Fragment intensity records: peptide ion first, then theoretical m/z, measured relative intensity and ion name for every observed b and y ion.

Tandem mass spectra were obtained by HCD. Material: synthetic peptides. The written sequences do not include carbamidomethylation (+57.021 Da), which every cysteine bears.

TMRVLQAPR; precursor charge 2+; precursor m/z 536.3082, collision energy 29
[175.119, 64.6] (y1)
[233.095, 26.6] (b2)
[272.172, 35.4] (y2)
[343.209, 29.1] (y3)
[389.197, 49.4] (b3)
[420.264, 12.7] (y7^2)
[471.267, 41.8] (y4)
[485.784, 11.4] (y8^2)
[488.265, 11.4] (b4)
[584.352, 64.6] (y5)
[683.420, 74.7] (y6)
[729.408, 45.6] (b6)
[800.445, 100.0] (b7)
[897.497, 26.6] (b8)

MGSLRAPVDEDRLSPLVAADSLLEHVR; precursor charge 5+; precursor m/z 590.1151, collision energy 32
[175.119, 18.0] (y1)
[189.069, 11.0] (b2)
[206.127, 7.0] (y3^2)
[270.648, 3.0] (y4^2)
[274.187, 14.0] (y2)
[276.101, 2.0] (b3)
[308.665, 3.0] (b6^2)
[327.190, 12.0] (y5^2)
[383.732, 7.0] (y6^2)
[411.246, 35.0] (y3)
[427.248, 15.0] (y7^2)
[480.914, 2.0] (b13^3)
[484.762, 17.0] (y8^2)
[509.924, 6.0] (b14^3)
[520.280, 22.0] (y9^2)
[540.289, 72.0] (y4)
[545.286, 2.0] (b5)
[555.799, 28.0] (y10^2)
[579.970, 2.0] (b16^3)
[605.333, 6.0] (y11^2)
[612.993, 2.0] (b17^3)
[616.324, 6.0] (b6)
[631.018, 2.0] (y17^3)
[653.373, 100.0] (y5)
[664.325, 2.0] (b12^2)
[712.375, 4.0] (y19^3)
[720.867, 3.0] (b13^2)
[764.383, 38.0] (b14^2)
[765.398, 14.0] (b22^3)
[766.457, 26.0] (y6)
[812.445, 5.0] (b8)
[812.909, 2.0] (b15^2)
[853.489, 72.0] (y7)
[869.451, 57.0] (b16^2)
[918.985, 23.0] (b17^2)
[927.472, 7.0] (b9)
[946.023, 2.0] (y17^2)
[954.504, 8.0] (b18^2)
[968.516, 33.0] (y8)
[1010.545, 2.0] (y18^2)
[1039.553, 25.0] (y9)
[1047.536, 5.0] (b20^2)
[1068.058, 5.0] (y19^2)
[1091.052, 2.0] (b21^2)
[1110.590, 19.0] (y10)
[1204.136, 3.0] (b23^2)
[1209.659, 3.0] (y11)

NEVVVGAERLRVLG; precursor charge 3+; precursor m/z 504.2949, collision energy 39
[189.123, 4.0] (y2)
[244.093, 23.0] (b2)
[343.161, 8.0] (b3)
[357.243, 10.0] (y6^2)
[444.293, 2.0] (y4)
[457.283, 2.0] (y8^2)
[485.793, 40.0] (y9^2)
[535.327, 65.0] (y10^2)
[557.377, 5.0] (y5)
[584.862, 100.0] (y11^2)
[634.396, 60.0] (y12^2)
[698.917, 8.0] (y13^2)
[970.579, 3.0] (y9)
[1069.648, 2.0] (y10)

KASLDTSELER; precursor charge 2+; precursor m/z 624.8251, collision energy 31
[175.119, 16.0] (y1)
[200.139, 19.0] (b2)
[287.171, 6.0] (b3)
[304.162, 3.0] (y2)
[400.255, 4.0] (b4)
[417.246, 10.0] (y3)
[515.282, 10.0] (b5)
[616.330, 32.0] (b6)
[633.320, 13.0] (y5)
[734.368, 45.0] (y6)
[832.405, 5.0] (b8)
[849.395, 50.0] (y7)
[945.489, 3.0] (b9)
[962.479, 25.0] (y8)
[1049.511, 100.0] (y9)
[1074.531, 4.0] (b10)
[1120.548, 83.0] (y10)

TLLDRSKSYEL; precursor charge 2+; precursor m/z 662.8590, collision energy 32
[132.102, 29.0] (y1)
[215.139, 100.0] (b2)
[261.145, 17.2] (y2)
[532.790, 20.4] (b9^2)
[555.793, 24.7] (y9^2)
[597.312, 45.2] (b10^2)
[814.478, 83.9] (b7)
[997.495, 31.2] (y8)
[1064.573, 40.9] (b9)
[1110.579, 70.9] (y9)

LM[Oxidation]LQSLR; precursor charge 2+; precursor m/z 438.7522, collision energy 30
[175.119, 8.0] (y1)
[261.127, 23.0] (b2)
[288.203, 3.0] (y2)
[374.211, 3.0] (b3)
[375.235, 15.0] (y3)
[382.210, 5.0] (y6^2)
[503.294, 26.0] (y4)
[616.378, 100.0] (y5)
[763.413, 16.0] (y6)

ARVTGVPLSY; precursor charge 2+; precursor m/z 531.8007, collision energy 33
[182.081, 57.0] (y1)
[228.146, 2.0] (b2)
[269.113, 63.0] (y2)
[292.679, 3.0] (b6^2)
[327.214, 7.0] (b3)
[341.206, 22.0] (b7^2)
[382.197, 2.0] (y3)
[428.262, 1.0] (b4)
[441.264, 2.0] (b9^2)
[479.250, 18.0] (y4)
[485.283, 10.0] (b5)
[584.352, 100.0] (b6)
[681.404, 1.0] (b7)
[794.488, 32.0] (b8)
[881.520, 11.0] (b9)

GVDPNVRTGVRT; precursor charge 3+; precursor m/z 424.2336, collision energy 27
[157.097, 10.0] (b2)
[272.124, 3.0] (b3)
[451.762, 2.0] (y8^2)
[500.288, 100.0] (y9^2)
[557.802, 69.0] (y10^2)

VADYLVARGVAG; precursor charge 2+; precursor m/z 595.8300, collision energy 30
[147.076, 24.0] (y2)
[171.113, 48.0] (b2)
[286.140, 68.0] (b3)
[444.751, 4.0] (b8^2)
[449.203, 13.0] (b4)
[459.267, 19.0] (y5)
[473.261, 3.0] (b9^2)
[522.795, 4.0] (b10^2)
[530.305, 51.0] (y6)
[562.287, 14.0] (b5)
[629.373, 100.0] (y7)
[742.457, 65.0] (y8)
[888.494, 19.0] (b8)
[905.520, 33.0] (y9)
[945.515, 28.0] (b9)
[1020.547, 75.0] (y10)
[1044.584, 19.0] (b10)